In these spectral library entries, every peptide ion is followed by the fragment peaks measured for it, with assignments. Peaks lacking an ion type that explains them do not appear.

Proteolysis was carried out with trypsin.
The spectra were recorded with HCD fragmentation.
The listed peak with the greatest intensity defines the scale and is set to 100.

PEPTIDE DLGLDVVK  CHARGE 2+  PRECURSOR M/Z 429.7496
129.103[5.7][y1-H2O] 130.087[4.4][y1-NH3] 143.119[2.5][int(LG-CO)] 147.113[9.4][y1] 171.113[4.2][int(LG)]
187.109[3.5][int(DV-CO)] 201.124[100.0][a2] 215.103[2.3][int(DV)] 228.172[2.1][y2-H2O] 229.120[7.6][b2]
246.182[12.4][y2] 286.141[24.1][b3] 328.187[1.3][int(LDV)] 345.251[4.8][y3] 385.209[14.2][int(GLDV)]
460.278[5.6][y4] 573.365[3.4][y5] 630.384[36.5][y6]
Confidence in the match: firm